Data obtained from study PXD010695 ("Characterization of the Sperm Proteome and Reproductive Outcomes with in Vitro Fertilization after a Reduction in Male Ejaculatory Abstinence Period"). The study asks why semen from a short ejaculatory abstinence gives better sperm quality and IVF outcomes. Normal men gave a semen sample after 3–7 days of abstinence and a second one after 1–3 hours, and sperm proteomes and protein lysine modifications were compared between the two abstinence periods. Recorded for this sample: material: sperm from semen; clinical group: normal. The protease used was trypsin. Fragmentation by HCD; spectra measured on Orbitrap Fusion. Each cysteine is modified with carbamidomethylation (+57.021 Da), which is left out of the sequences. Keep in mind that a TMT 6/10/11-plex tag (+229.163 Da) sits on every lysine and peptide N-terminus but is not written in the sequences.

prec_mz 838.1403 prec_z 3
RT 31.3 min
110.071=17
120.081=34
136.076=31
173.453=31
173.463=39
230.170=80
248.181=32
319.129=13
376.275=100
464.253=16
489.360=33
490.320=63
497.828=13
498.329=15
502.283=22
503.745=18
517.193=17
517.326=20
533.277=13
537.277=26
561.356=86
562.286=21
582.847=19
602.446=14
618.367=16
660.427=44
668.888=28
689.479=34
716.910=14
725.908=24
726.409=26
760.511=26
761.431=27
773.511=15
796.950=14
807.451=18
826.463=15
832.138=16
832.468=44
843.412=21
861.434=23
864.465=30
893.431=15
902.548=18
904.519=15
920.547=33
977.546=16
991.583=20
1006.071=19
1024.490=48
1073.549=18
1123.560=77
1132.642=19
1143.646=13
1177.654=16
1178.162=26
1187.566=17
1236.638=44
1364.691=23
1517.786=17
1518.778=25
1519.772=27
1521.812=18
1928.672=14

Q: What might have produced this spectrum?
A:
1) KLAFDMATNAACASLLK 90%

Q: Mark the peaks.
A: 376.28 is y1, 489.36 is y2, 602.45 is y3, 689.48 is y4, 760.51 is y5, 920.55 is y6, 991.58 is y7, 517.33 is b5^2, 582.85 is b6^2, 618.37 is b7^2, 668.89 is b8^2, 725.91 is b9^2, 761.43 is b10^2, 796.95 is b11^2, 716.91 is b9-H2O^2, 832.14 is prec-H2O^3, 832.47 is prec-NH3^3, 120.08 is F immonium, 230.17 is whole tag, 726.41 is b9^2 13C
Looks chimeric with: STDSCLFFIK [z=2] - 533.28 is b3, 893.43 is b6, 1143.65 is y7, 1187.57 is b8